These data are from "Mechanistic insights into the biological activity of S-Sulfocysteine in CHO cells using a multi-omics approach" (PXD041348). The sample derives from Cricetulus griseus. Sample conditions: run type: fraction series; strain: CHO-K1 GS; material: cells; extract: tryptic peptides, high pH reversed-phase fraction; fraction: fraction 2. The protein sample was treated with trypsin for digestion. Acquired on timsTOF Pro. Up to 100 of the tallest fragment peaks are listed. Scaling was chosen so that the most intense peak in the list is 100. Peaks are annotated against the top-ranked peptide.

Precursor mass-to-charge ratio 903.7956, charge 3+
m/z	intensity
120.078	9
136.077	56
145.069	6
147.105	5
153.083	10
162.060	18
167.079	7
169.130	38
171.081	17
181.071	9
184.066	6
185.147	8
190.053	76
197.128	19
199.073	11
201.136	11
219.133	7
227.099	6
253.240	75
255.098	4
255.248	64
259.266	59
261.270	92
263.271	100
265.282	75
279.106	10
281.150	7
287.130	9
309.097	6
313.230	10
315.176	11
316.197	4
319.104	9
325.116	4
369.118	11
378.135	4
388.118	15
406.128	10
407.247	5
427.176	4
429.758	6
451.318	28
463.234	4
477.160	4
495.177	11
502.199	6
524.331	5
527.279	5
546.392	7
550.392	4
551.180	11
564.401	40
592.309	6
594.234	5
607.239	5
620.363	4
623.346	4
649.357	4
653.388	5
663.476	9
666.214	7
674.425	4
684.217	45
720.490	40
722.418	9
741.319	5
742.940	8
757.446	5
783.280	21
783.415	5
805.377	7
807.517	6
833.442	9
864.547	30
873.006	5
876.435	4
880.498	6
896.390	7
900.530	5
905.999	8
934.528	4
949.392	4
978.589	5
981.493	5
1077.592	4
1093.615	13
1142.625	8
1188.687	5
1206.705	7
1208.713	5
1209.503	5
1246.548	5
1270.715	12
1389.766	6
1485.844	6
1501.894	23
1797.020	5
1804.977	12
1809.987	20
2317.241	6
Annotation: 451.318 y1; 564.401 y2; 663.476 y3; 720.490 y4; 807.517 y5; 864.547 y6; 978.589 y7; 1093.615 y8; 1206.705 y9; 653.388 y10^2; 1501.894 y12; 546.392 y2-H2O; 1188.687 y9-H2O; 742.940 y12-NH3^2; 1797.020 y15-H2O; 136.077 Imm-Y
Sequences that fit:
- [Acetyl]-MESYDNIANQPVVIDNGSGVIK[TMTpro] - almost certain, 99%
PTMs: acetylation on the N-terminus and a TMTpro tag on K22 | Elemental formula: C111[13C]7H190N28[15N]2O40S | Monoisotopic mass: 2708.3652 Da | Error: -0.1 ppm | Explained intensity: 19%